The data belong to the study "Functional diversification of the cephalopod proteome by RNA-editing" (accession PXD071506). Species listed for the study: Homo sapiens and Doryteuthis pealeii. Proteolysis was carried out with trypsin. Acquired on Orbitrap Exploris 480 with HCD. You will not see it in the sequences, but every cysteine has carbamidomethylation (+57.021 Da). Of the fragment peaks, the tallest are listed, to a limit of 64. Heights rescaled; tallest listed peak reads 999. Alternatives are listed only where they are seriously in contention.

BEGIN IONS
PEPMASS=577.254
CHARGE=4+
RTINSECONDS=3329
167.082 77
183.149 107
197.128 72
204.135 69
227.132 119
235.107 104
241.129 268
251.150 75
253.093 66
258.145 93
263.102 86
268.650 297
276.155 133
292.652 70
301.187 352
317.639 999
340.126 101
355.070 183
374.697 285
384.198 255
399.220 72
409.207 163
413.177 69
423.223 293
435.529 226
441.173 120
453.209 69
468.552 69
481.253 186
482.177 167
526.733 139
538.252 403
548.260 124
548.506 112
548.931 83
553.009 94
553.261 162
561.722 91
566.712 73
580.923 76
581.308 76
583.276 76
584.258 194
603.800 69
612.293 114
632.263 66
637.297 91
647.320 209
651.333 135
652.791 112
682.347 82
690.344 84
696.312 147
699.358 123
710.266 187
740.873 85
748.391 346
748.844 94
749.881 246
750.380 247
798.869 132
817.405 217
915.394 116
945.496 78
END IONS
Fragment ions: 538.252 [y4]; 748.391 [y6]; 423.223 [y3]; 374.697 [y6++]; 241.129 [b5-H3PO4++]; 384.198 [b4-H3PO4]; 750.380 [y13-H3PO4++ M+1]; 749.881 [y13-H3PO4++]; 817.405 [y7-H3PO4]; 647.320 [y10++]; 710.266 [b6]; 481.253 [b5-H3PO4]; 482.177 [b4]; 409.207 [y7-H3PO4++]; 696.312 [b12++]; 526.733 [b10-H3PO4++]; 651.333 [y5]; 276.155 [y2]; 798.869 [y13++]; 699.358 [y12-H3PO4++]; 441.173 [int(TSDH)]; 915.394 [y7]; 612.293 [b6-H3PO4]; 235.107 [int(DF-CO)]; 340.126 [int(SDH)]; 258.145 [y2-H2O]; 263.102 [int(DF)]; 945.496 [y8-H3PO4]; 583.276 [b11-H3PO4++]; 251.150 [int(HI)]; 566.712 [b10-H2O++]; 453.209 [int(SDHI)]; 253.093 [int(DH)]; 632.263 [b11++]
What it could be:
#1 SARS(+79.97)PMTSDHIKS(+79.97)PIDFEK (prob. 0.80)
#2 S(+79.97)ARSPMTSDHIKS(+79.97)PIDFEK (prob. 0.15)
Neutral mass: 2304.987 Da